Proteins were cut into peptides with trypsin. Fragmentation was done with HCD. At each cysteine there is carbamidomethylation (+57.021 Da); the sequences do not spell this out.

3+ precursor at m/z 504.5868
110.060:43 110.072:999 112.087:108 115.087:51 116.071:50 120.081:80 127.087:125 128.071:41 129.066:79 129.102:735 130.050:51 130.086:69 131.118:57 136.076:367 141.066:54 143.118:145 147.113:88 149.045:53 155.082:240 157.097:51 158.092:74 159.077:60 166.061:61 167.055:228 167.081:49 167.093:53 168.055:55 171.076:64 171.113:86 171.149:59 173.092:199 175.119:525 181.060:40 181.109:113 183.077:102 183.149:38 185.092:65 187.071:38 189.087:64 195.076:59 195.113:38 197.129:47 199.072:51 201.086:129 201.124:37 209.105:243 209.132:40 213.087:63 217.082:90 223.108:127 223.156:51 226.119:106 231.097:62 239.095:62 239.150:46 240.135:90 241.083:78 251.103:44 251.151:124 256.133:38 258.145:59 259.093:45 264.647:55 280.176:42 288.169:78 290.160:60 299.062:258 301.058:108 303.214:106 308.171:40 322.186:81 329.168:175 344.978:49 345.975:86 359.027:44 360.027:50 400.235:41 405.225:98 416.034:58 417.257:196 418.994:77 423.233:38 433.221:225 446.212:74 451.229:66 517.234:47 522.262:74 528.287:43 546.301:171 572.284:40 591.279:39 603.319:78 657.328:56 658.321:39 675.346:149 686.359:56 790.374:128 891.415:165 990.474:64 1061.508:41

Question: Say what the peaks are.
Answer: immonium H = 110.07, immonium R-NH3 = 112.09, y1-NH3 = 158.09, a2 = 173.09, y1 = 175.12, b2-H2O = 183.08, b2 = 201.09, y3++ = 209.13, b4++ = 226.12, y4-H2O++ = 264.65, y2 = 303.21, internal HAV = 308.17, internal ALH = 322.19, y5-H2O++ = 329.17, y3-NH3 = 400.24, y3 = 417.26, a4 = 423.23, b4-H2O = 433.22, y7++ = 446.21, b4 = 451.23, b5 = 522.26, y4-H2O = 528.29, y4 = 546.30, y10-NH3++ = 591.28, b6-H2O = 603.32, y5-H2O = 657.33, y5-NH3 = 658.32, y5 = 675.35, y6 = 790.37, y7 = 891.42, y8 = 990.47, y9 = 1061.51

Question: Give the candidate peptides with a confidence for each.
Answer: EALHAVTDEENKR (prob. 0.99)

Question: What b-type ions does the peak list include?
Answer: b2, b4 and b5.